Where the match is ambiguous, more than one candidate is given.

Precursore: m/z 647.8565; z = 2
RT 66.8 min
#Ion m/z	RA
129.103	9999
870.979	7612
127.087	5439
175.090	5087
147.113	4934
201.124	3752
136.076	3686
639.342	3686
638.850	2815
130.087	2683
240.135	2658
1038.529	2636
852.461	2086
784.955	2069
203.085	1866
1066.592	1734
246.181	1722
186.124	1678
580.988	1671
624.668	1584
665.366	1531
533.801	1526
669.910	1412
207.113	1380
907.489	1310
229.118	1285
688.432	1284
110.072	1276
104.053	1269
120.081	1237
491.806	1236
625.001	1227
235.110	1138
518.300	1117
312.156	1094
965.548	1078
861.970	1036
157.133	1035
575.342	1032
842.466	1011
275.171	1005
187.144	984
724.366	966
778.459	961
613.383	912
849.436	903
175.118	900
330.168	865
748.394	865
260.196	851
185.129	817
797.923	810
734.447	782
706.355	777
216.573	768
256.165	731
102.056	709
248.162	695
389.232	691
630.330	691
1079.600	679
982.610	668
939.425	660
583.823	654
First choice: EVTIKEWYVK 99%
Modifications: none
Calculated monoisotopic mass: 1293.6969 Da
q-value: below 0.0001
From protein: Lipoamide acyltransferase component of branched-chain alpha-keto acid dehydrogenase complex, mitochondrial (Dbt, P53395)
Protein positions: 78-87
Observed mass: 1293.698 Da
Order not shown by the fragments: E1-V2, E6-Y8
Labelled peaks: a1 (102.056), y1-H2O (129.103), y1-NH3 (130.087), immonium Y (136.076), y1 (147.113), a2 (201.124), b2 (229.118), y2 (246.181), b3-H2O (312.156), b3 (330.168), y8 2+ (533.801), prec-H2O 2+ (638.850), prec-NH3 2+ (639.342), y5-H2O (706.355), y5 (724.366), y6 (852.461), y7 (965.548), y8 (1066.592)

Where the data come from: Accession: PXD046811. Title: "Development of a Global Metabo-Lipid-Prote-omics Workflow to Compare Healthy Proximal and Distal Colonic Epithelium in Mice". The sample is from Mus musculus. Sample conditions: genotype: wild type; health: healthy. The proteins underwent trypsin digestion. The measurements used Q Exactive HF-X as the mass spectrometer and HCD for fragmentation.